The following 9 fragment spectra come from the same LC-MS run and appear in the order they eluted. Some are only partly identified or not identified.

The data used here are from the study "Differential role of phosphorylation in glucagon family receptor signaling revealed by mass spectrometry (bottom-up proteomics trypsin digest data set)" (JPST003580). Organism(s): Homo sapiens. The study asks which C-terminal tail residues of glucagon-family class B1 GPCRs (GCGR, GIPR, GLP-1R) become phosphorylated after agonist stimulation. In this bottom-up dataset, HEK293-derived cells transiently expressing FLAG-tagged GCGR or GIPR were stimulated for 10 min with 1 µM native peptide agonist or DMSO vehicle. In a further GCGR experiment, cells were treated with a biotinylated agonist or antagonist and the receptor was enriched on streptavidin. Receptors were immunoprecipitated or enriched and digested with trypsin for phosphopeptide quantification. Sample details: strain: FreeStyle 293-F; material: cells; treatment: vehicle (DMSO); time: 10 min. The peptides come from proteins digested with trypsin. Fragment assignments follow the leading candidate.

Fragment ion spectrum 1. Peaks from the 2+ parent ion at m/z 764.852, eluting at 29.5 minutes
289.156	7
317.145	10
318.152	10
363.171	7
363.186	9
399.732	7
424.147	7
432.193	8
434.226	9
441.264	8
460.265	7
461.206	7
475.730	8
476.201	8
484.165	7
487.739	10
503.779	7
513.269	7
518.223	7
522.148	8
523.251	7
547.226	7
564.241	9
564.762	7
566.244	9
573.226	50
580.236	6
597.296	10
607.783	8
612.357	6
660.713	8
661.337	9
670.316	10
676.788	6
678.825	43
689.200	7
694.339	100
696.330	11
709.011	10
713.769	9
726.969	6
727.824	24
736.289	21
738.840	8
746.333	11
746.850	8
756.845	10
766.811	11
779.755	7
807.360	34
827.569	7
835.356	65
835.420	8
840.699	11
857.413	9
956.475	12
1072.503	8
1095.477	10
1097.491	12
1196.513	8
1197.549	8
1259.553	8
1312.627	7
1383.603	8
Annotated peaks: 434.226 = y4 | 597.296 = y5 | 694.339 = y6 | 956.475 = y8 | 678.825 = y11(2+) | 573.226 = b4 | 736.289 = b5 | 835.356 = b6 | 1095.477 = b8 | 1196.513 = b9 | 670.316 = y11-17(2+) | 807.360 = a6 | 523.251 = YVPY internal | 564.241 = REDY internal
Likeliest peptide: (+57.02)-DREDYVPYTGEK
ID confidence: 0.50
Other possibilities: D(+57.02)REDYVPYTGEK [0.20]; anything else [0.30]
The peaks do not settle the modification site.

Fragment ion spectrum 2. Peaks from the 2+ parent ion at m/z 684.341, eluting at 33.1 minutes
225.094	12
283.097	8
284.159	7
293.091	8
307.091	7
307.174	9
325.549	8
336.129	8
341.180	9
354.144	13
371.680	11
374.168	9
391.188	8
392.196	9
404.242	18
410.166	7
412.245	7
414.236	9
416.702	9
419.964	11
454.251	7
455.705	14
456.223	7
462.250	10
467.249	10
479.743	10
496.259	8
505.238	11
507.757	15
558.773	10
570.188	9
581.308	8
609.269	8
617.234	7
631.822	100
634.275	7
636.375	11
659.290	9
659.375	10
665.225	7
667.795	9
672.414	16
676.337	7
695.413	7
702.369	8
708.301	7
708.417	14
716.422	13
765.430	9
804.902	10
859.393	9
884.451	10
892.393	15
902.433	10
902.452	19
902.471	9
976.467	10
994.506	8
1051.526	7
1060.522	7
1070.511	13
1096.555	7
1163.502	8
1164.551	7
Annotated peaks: 716.422 = y6 | 994.506 = y8 | 1051.526 = y9 | 374.168 = b4 | 581.308 = y10-18(2+) | 631.822 = y11-18(2+)
Likeliest peptide: STQGDYINLQTK
ID confidence: 0.35
Other possibilities: anything else [0.65]

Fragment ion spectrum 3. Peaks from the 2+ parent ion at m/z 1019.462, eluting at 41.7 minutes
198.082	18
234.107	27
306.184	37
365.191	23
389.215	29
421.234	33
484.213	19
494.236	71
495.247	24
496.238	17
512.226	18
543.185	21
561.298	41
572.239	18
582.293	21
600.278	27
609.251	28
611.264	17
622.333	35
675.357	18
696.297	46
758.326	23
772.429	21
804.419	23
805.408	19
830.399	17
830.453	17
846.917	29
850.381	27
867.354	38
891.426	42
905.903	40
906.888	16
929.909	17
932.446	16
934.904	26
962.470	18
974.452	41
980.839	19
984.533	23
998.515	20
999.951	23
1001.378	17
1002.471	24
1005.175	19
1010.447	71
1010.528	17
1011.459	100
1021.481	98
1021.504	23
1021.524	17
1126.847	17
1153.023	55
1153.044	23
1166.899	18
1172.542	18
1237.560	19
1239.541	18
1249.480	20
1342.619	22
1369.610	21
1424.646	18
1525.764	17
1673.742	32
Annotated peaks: 1342.619 = y11 | 1673.742 = y14 | 905.903 = y15(2+) | 365.191 = b4 | 494.236 = b5 | 609.251 = b6 | 696.297 = b7 | 867.354 = b9 | 1010.447 = precursor-18(2+)
Likeliest peptide: VAGHEDSNGC(+57.02)INYEAFVR
ID confidence: 0.45
Other possibilities: anything else [0.55]

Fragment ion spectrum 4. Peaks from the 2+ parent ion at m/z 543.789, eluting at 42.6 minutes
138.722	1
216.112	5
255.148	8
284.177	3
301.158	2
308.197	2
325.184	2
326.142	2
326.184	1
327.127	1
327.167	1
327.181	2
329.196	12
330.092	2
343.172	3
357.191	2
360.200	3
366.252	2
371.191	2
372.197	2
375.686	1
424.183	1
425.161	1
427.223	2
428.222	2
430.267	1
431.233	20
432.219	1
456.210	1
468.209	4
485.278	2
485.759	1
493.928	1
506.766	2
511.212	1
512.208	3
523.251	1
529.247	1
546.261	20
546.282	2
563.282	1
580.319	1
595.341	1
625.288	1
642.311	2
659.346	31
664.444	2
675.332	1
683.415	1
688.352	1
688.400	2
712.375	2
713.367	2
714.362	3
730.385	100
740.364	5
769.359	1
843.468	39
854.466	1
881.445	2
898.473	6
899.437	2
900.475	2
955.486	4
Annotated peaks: 360.200 = y3 | 431.233 = y4 | 546.261 = y5 | 659.346 = y6 | 730.385 = y7 | 843.468 = y8 | 357.191 = b2 | 428.222 = b3 | 343.172 = y3-17 | 642.311 = y6-17 | 712.375 = y7-18 | 713.367 = y7-17 | 216.112 = a1 | 329.196 = a2 | 371.191 = AIDA internal
Likeliest peptide: (+57.02)-WLAIDANAR
ID confidence: 0.75
Other possibilities: anything else [0.25]

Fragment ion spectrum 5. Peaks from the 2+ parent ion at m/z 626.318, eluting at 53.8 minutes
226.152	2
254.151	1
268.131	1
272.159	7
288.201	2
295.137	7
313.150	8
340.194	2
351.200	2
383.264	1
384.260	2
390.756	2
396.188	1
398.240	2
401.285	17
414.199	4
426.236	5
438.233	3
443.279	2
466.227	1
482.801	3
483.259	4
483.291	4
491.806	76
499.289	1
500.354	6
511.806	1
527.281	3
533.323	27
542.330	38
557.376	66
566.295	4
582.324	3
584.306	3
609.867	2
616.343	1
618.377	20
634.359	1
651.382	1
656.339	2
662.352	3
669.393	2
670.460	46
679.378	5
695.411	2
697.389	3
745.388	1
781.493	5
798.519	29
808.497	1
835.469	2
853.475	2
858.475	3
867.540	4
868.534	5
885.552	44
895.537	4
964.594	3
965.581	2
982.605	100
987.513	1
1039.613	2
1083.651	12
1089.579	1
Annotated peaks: 340.194 = y3 | 616.343 = y5 | 745.388 = y6 | 858.475 = y7 | 987.513 = y8
Likeliest peptide: YTELEYIHAL
ID confidence: 0.70
Other possibilities: anything else [0.30]

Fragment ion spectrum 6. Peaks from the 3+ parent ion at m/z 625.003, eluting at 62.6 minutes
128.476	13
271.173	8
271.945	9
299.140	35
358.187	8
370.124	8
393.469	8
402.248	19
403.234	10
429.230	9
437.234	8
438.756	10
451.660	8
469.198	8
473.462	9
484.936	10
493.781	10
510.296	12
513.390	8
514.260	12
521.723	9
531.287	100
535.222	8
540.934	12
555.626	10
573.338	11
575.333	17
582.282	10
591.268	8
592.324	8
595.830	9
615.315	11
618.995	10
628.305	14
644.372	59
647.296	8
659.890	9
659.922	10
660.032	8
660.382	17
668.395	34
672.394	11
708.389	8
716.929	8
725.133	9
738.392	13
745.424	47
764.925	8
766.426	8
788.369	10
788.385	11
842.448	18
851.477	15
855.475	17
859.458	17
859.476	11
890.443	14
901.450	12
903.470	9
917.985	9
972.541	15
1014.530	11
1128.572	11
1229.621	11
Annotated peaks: 402.248 = y3 | 531.287 = y4 | 644.372 = y5 | 745.424 = y6 | 859.458 = y7 | 972.541 = y8 | 668.395 = y11(2+) | 716.929 = y12(2+) | 855.475 = y14(2+) | 788.369 = b6 | 901.450 = b7 | 1014.530 = b8 | 1128.572 = b9 | 1229.621 = b10 | 615.315 = b10(2+) | 271.173 = y2-17 | 514.260 = y4-17 | 842.448 = y7-17 | 659.890 = y11-17(2+) | 764.925 = y13-18(2+) | 299.140 = a2 | 618.995 = precursor-18(3+)
Likeliest peptide: YYNPHLLLNTLENLR
ID confidence: 0.99
Other possibilities: none

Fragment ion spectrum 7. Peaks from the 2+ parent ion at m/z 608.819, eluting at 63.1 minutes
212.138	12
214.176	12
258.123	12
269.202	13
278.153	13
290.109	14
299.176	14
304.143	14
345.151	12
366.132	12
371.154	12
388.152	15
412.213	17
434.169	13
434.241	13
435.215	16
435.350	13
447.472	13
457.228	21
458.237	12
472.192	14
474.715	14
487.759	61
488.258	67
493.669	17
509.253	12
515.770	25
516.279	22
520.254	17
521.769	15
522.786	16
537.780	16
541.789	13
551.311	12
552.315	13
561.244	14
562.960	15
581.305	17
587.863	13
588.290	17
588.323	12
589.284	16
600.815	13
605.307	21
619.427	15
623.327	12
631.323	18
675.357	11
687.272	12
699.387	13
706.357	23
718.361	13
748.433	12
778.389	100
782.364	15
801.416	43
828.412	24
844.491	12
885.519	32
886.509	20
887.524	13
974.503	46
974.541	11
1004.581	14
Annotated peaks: 631.323 = y5 | 778.389 = y6 | 974.503 = y8 | 487.759 = y8(2+) | 488.258 = y8(2+) M+1
Likeliest peptide: EIPVFNFTIH
ID confidence: 0.50
Other possibilities: anything else [0.50]

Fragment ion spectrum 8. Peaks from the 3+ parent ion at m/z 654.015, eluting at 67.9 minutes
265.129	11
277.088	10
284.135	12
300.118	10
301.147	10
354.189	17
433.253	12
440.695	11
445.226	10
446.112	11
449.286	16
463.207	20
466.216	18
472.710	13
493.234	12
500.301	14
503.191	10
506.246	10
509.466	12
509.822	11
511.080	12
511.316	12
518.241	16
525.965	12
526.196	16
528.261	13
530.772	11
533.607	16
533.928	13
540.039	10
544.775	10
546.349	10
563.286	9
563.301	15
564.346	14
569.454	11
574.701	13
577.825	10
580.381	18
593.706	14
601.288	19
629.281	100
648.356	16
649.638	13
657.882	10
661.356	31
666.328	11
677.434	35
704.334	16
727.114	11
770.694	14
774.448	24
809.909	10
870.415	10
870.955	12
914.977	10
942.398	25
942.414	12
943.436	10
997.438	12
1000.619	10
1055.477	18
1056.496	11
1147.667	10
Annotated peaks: 580.381 = y5 | 677.434 = y6 | 509.822 = y9(2+) | 1147.667 = y10 | 466.216 = b4 | 629.281 = b5 | 942.414 = b8 | 1055.477 = b9 | 528.261 = b9(2+) | 914.977 = b16(2+) | 774.448 = y7-18 | 1000.619 = y9-18 | 601.288 = a5 | 433.253 = PHVV internal | 449.286 = HVVL internal | 518.241 = AWYP internal
Likeliest peptide: HAAWYPSEILDPHVVLL
ID confidence: 0.99
Other possibilities: none

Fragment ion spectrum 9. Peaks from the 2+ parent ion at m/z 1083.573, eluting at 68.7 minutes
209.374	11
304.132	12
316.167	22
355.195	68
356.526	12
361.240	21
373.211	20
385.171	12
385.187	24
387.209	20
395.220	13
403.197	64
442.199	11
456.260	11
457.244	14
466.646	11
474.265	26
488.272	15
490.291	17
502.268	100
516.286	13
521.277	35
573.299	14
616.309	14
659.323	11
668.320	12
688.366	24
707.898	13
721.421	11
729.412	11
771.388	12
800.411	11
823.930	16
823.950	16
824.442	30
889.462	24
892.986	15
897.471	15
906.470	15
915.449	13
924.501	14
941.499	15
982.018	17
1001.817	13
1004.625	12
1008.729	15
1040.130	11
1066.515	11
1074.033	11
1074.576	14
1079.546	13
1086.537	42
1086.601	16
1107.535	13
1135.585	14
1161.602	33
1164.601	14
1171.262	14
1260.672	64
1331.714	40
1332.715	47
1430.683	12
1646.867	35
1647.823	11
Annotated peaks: 361.240 = y3 | 490.291 = y4 | 1161.602 = y10 | 1260.672 = y11 | 1331.714 = y12 | 1646.867 = y15 | 823.930 = y15(2+) | 897.471 = y16(2+) | 373.211 = b4 | 688.366 = b7 | 906.470 = b9 | 982.018 = y18-17(2+) | 355.195 = b4-18 | 502.268 = b5-18 | 1074.576 = precursor-18(2+) | 316.167 = FPA internal | 403.197 = SFPA internal | 1332.715 = y12 M+1
Likeliest peptide: SVVSFPAFAVEDSQLVELTK
ID confidence: 0.90
Other possibilities: none